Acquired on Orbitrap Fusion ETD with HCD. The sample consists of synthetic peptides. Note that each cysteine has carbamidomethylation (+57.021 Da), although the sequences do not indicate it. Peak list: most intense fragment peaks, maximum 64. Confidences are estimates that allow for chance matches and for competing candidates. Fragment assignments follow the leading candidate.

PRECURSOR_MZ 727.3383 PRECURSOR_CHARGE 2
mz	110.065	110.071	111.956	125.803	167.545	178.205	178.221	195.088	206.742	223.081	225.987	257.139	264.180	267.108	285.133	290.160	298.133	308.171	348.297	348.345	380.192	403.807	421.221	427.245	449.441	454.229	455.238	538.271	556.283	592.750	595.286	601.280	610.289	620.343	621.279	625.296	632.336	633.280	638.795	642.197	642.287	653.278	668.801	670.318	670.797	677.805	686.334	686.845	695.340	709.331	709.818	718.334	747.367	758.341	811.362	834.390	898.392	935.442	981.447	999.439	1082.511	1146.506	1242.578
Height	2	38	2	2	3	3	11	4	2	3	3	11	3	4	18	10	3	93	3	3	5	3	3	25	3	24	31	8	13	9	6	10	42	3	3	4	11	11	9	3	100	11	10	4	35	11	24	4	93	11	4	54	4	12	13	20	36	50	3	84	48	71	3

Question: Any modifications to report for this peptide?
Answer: Yes, the peptide bears oxidation on M12.

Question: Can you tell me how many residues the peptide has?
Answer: 13 residues in total.

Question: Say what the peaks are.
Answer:
421.22 y3 +RM(ox)V
595.29 y5 +SS
811.36 y7 +DT
898.39 y8 +S
999.44 y9 +T
1146.51 y10 +F
642.29 y11++ +H
670.80 y12++ +G
308.17 b3 +LGH
455.24 b4 +F
556.28 b5 +T
758.34 b7 +SD
668.80 b12++
632.34 y6-CH4SO
747.37 y7-CH4SO
834.39 y8-CH4SO
935.44 y9-CH4SO
1082.51 y10-CH4SO
610.29 y11-CH4SO++
633.28 y11-H2O++
638.80 y12-CH4SO++
290.16 b3-H2O
538.27 b5-H2O
427.25 a4
695.34 precursor-CH4SO++
718.33 precursor-H2O++
195.09 internal GH
257.14 internal HF-CO
285.13 internal HF
110.07 immonium H

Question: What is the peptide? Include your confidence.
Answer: LGHFTSDTSSRM(ox)V
Certainty: confident

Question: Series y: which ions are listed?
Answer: y3, y5, y7, y8, y9, y10, y11 and y12.

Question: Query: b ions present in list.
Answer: b3, b4, b5, b7 and b12.